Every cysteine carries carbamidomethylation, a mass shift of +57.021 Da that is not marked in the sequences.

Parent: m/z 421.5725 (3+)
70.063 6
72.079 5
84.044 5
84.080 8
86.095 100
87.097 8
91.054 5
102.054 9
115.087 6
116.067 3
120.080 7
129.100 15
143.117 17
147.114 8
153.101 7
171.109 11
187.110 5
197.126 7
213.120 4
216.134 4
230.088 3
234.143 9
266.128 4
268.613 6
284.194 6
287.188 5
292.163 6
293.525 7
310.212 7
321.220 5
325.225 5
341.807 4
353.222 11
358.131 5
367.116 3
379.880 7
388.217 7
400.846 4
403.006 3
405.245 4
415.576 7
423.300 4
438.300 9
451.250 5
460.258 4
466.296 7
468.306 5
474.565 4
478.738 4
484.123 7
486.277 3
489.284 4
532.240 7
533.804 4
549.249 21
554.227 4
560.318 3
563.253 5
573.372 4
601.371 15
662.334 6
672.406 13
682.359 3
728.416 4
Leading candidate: YKPVILEGESK
Certainty: secure
Modifications: none
Molecular formula: C58H95N13O18
Error: +3.1 ppm
Backbone bonds with an ion: 6 of 10
Species: Haloferax mediterranei
Measured neutral mass: 1261.696 Da
Stretches of unproven order: Y1-K2, P3-V4, E7-E9
Fragment ions: 86.095 [immonium L/I], 549.249 [y5], 601.371 [b5], 234.143 [y2], 102.054 [immonium E], 84.080 [immonium K-NH3], 87.097 [immonium L/I iso1], 147.114 [y1], 388.217 [y7(2+)], 415.576 [prec-H2O(3+)], 197.126 [int. PV], 310.212 [int. PVI], 70.063 [immonium P], 662.334 [y6], 292.163 [b2], 72.079 [immonium V], 84.044 [immonium E-H2O], 325.225 [int. KPV], 266.128 [y5-H2O(2+)], 216.134 [y2-H2O], 573.372 [a5], 486.277 [y9(2+)]

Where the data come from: Sample origin: Haloferax mediterranei ATCC 33500. Sample conditions: strain: R-4 (ATCC 33500); material: membrane fraction (detergent micelles); genotype: wild type; treatment: anaerobic with 50 mM nitrate (denitrifying); time: 6 days anaerobic incubation; medium: 20% salt water with 0.5% yeast extract; extract: Triton X-100 solubilised membrane proteins; method: reversed-phase peptide LC, positive ESI QTOF, Auto MS/MS. Digestion: trypsin. MS/MS fragmentation: CID.